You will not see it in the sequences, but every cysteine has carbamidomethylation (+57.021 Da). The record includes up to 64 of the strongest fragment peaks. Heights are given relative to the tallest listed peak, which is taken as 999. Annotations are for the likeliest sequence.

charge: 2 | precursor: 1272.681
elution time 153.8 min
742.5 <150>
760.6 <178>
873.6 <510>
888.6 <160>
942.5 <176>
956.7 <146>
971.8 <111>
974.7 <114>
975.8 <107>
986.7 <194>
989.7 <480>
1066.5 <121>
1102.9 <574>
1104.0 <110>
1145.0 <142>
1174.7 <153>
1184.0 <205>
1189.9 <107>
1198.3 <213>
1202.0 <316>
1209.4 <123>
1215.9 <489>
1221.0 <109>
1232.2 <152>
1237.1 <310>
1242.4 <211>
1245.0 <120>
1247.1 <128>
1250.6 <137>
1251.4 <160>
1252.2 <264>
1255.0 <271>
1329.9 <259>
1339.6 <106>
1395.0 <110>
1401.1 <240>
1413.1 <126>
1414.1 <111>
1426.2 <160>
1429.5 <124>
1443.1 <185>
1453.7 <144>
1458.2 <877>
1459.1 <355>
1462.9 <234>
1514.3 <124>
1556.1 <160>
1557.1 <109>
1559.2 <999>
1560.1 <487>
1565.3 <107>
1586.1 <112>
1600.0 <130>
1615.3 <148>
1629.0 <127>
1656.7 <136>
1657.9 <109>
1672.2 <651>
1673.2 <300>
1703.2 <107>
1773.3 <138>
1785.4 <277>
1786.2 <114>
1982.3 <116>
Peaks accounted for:
888.6	y8
989.7	y9 +T
1102.9	y10 +I
1202.0	y11 +V
1329.9	y12 +Q
1401.1	y13 +A
1458.2	y14 +G
1559.2	y15 +T
1672.2	y16 +L
1785.4	y17 +I
760.6	b7
873.6	b8 +I
986.7	b9 +L
1145.0	b11 +TG
1215.9	b12 +A
1443.1	b14 +QV
1556.1	b15 +I
971.8	y9-H2O
1184.0	y11-H2O
1982.3	b19-H2O
1104.0	y10 isotope
1459.1	y14 isotope
1557.1	b15 isotope
1560.1	y15 isotope
1673.2	y16 isotope
1786.2	y17 isotope
Interpretation: AM(+15.99)LEDLAILTGAQVITDDLGLDLK (confidence 0.90)
Formula: C111H190N26O39S; Calculated mass: 2543.3404 Da; Bond coverage: 10 of 23

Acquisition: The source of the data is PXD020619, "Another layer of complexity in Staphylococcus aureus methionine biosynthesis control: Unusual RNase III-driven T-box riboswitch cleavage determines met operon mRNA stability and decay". Taxon: Staphylococcus aureus subsp. aureus str. Newman. Recorded for this sample: strain: Newman; material: cells; medium: chemically defined medium without methionine; treatment: methionine addition after methionine deprivation; dose: 10 mM methionine; time: 60 min after methionine addition; method: Orbitrap Elite, label-free. The digesting enzyme was trypsin. These are CID spectra. Fragment masses are of low resolution, good to about 0.5 m/z.